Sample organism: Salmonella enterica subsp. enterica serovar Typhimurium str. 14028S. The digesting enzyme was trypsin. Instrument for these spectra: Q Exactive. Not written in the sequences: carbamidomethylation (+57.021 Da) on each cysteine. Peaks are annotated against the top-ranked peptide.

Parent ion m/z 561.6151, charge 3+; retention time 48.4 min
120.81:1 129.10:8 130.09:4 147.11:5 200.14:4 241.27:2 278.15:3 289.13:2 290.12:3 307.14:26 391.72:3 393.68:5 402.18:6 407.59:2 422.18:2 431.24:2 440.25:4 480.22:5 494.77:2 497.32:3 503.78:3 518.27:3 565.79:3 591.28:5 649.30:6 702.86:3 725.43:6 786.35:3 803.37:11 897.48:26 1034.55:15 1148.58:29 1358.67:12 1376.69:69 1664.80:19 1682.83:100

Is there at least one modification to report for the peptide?
No, there is none to report.

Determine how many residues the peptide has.
It has 14 residues.

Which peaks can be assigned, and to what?
ion	m/z
y1 +K	147.11
y2 +C	307.14
y3 +D	422.18
y5 +NI	649.30
y6 +H	786.35
y6(2+)	393.68
b4	497.32
b6 +VE	725.43
b7(2+) +G	391.72
b8 +D	897.48
b9 +H	1034.55
b10 +N	1148.58
b12 +ID	1376.69
y1-18	129.10
y1-17	130.09
y2-18	289.13
y2-17	290.12
b10-18(2+)	565.79
b12-18	1358.67
a2	200.14
precursor	1682.83
int. DHNI	480.22

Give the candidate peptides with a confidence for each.
NIRLVEGDHNIDCK - secure, 99%

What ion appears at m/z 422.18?
The peak at m/z 422.18 is the ion y3, which here means the last 3 residues (DCK), charge 1+.

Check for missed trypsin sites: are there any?
1, on the C-terminal side of R3.

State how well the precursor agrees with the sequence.
m/z (calc) = 561.6141; error = +1.7 ppm.

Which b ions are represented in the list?
b4, b6, b7, b8, b9, b10 and b12.